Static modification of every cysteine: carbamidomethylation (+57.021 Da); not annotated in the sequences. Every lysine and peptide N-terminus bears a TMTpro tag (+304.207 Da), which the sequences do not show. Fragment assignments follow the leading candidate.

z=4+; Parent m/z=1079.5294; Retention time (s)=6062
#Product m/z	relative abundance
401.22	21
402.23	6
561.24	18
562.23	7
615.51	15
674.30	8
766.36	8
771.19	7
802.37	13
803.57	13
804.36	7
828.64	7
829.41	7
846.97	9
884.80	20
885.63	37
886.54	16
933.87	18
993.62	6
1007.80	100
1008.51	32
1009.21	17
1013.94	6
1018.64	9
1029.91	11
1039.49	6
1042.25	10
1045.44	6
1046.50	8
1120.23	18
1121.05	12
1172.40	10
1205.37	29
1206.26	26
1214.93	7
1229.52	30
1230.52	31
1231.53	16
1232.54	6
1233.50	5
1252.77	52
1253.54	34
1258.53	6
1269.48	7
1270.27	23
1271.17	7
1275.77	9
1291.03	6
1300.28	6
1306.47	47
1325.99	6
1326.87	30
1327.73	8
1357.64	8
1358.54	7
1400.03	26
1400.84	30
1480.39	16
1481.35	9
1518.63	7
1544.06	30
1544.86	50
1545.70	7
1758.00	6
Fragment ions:
401.22  y3
402.23  y3 isotope
561.24  y4
562.23  y4 isotope
615.51  y10 2+
674.30  y5
771.19  b7 2+
802.37  y6
828.64  b8 2+
885.63  b9 2+
933.87  b10 2+
1007.80  b11 2+
1045.44  y8
1120.23  b13 2+
1205.37  b15 2+
1229.52  y10
1357.64  y11
1358.54  y11 isotope
1400.03  b18 2+
1544.06  b20 2+
Hits:
- FPEKDWEDNPFPQGIELFCQPSGWQLCPER	secure, 99%
Modifications: only the fixed ones
Elemental formula: C184[13C]14H286N44[15N]4O56S2
Error: +2.0 ppm
Intensity explained: 38%
Bonds covered: 15 of 29
Observed mass: 4314.088 Da
Order taken from the database: F1-E7, P12-Q13, G14-I15, E16-F18, P21-S22, G23-W24, P28-R30

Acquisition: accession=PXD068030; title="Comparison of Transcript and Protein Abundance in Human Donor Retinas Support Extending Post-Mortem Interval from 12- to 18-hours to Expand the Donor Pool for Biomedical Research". The analysed material came from Homo sapiens. The proteins were cleaved with trypsin. The instrument was Orbitrap Eclipse, and the fragmentation method was CID. Fragment masses are of low resolution, good to about 0.5 m/z.